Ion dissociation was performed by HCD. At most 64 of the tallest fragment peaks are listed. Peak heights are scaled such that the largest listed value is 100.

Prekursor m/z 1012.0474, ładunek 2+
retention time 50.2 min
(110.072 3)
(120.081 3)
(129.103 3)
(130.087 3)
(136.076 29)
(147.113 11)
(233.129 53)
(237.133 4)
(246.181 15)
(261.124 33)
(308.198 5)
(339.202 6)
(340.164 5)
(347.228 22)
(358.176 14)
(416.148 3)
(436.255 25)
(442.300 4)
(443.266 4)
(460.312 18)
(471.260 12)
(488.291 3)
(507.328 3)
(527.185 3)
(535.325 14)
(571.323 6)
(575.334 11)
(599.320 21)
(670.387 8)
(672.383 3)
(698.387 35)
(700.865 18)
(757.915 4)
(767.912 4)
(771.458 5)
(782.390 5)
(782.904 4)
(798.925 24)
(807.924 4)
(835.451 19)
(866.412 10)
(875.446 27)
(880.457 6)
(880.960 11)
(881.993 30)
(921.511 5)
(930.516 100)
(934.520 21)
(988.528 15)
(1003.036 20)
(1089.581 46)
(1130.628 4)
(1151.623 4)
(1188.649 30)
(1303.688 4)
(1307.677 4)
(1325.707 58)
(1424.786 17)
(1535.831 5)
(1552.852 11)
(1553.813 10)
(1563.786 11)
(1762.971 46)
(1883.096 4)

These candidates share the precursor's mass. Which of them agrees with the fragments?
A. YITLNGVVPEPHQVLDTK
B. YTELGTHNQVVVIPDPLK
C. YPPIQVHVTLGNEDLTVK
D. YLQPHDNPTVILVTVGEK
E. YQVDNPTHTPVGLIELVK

YPPIQVHVTLGNEDLTVK, option C.

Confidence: very high, 99%
Peak annotations: y17^2 = 930.52; y12 = 1325.71; a2 = 233.13; y10 = 1089.58; y16 = 1762.97; b6 = 698.39; b2 = 261.12; y11 = 1188.65; y16^2 = 881.99; immonium Y = 136.08; y8 = 875.45; internal-PPIQ = 436.26; y3 = 347.23; b8 = 934.52; b5 = 599.32; p-H2O^2 = 1003.04; b7 = 835.45; y4 = 460.31; y13 = 1424.79; y2 = 246.18; y9 = 988.53; b3 = 358.18; internal-PPIQV = 535.33; b4 = 471.26; y14 = 1552.85; y5 = 575.33; y1 = 147.11; b14 = 1563.79; b16-NH3^2 = 880.96; b16-H2O^2 = 880.46; internal-PIQ = 339.20; a5 = 571.32; internal-PPI = 308.20; y14-NH3 = 1535.83; b14^2 = 782.39; b3-H2O = 340.16; y17-H2O^2 = 921.51; y12-H2O = 1307.68; a4 = 443.27; b10-H2O = 1130.63; y4-H2O = 442.30; y14-H2O^2 = 767.91; internal-VH = 237.13; internal-PPIQVH = 672.38; y1-H2O = 129.10; y1-NH3 = 130.09; immonium H = 110.07